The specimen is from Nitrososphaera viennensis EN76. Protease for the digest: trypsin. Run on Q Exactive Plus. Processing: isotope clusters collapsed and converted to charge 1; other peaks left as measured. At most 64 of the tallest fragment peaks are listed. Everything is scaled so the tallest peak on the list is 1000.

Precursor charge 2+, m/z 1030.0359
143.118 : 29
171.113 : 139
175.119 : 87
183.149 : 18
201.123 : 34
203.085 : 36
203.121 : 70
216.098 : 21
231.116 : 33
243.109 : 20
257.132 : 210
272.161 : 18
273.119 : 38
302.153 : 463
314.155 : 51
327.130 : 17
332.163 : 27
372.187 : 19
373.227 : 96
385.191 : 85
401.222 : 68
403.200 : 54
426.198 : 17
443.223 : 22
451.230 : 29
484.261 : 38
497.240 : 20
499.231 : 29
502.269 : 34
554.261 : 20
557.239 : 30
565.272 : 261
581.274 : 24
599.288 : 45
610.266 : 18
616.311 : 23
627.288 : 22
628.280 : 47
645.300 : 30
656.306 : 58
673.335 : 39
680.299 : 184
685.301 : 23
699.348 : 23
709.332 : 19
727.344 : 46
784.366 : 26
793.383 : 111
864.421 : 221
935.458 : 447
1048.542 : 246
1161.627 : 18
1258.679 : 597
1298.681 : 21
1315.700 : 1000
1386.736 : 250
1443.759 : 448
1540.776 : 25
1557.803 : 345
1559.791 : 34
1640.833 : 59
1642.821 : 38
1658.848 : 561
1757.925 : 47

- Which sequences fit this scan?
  {"VAMVTNGAGPIIAAIDNFER": "high"}

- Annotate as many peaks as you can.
  - a2, 143.118
- b2, 171.113
- y1, 175.119
- VT internal, 201.123
- AM internal, 203.085
- MV-CO internal, 203.121
- TN internal, 216.098
- MV internal, 231.116
- NGA internal, 243.109
- TNG internal, 273.119
- b3, 302.153
- MVT-H2O internal, 314.155
- MVT internal, 332.163
- VTNG internal, 372.187
- a4, 373.227
- b4, 401.222
- AMVT internal, 403.200
- y3, 451.230
- b5-H2O, 484.261
- b5, 502.269
- y4, 565.272
- b6-NH3, 599.288
- b6, 616.311
- b7-NH3, 656.306
- b7, 673.335
- y5, 680.299
- b8-NH3, 727.344
- b9-NH3, 784.366
- y6, 793.383
- y7, 864.421
- y8, 935.458
- y9, 1048.542
- y10, 1161.627
- y11, 1258.679
- y12-NH3, 1298.681
- y12, 1315.700
- y13, 1386.736
- y14, 1443.759
- y15-NH3, 1540.776
- y15, 1557.803
- y16-H2O, 1640.833
- y16, 1658.848
- y17, 1757.925

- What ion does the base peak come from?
  m/z 1315.700 is assigned as y12, that is, the last 12 residues (GPIIAAIDNFER), charge 1+.